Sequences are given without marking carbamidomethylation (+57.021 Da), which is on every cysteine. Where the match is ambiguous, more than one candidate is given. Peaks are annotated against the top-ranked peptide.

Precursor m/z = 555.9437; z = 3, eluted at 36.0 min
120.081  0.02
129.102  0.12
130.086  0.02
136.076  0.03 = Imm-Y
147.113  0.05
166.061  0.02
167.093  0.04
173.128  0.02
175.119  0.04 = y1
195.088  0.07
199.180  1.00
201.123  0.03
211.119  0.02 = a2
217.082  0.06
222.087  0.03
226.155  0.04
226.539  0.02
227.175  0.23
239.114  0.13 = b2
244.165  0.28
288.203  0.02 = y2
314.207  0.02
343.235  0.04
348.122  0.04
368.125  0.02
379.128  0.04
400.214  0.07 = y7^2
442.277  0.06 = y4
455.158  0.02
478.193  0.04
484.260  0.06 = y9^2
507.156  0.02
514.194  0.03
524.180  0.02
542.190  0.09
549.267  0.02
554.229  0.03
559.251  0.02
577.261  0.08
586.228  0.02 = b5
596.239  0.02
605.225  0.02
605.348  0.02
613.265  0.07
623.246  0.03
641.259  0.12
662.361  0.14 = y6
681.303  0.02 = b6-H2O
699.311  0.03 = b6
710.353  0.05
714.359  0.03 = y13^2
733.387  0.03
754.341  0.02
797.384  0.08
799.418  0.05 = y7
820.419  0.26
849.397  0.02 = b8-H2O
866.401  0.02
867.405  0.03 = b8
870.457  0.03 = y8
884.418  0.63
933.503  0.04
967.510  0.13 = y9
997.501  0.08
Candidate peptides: {"THSEMLPAHGYPGLR": "99%"}
Modified residues: none; Elemental formula: C73H112N22O21S; Error: -0.0 ppm; Cleavages seen: 9 of 14; From protein: Hydroxylamine reductase (hcp, H9UDV4); Taxon: Fervidobacterium pennivorans; Specificity: one end was not made by the enzyme; Order taken from the database: T1-H2, S3-M5, G10-Y11, P12-G13

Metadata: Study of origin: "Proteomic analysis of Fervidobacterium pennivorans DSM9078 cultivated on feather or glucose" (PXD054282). Species of origin: Fervidobacterium pennivorans DSM 9078. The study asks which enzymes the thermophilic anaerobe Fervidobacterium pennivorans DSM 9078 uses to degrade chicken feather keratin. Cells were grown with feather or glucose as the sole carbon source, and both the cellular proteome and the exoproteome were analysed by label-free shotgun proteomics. Sample conditions: strain: DSM 9078; genome: CP003260. Proteolysis: trypsin. These spectra were measured on Orbitrap Exploris 480.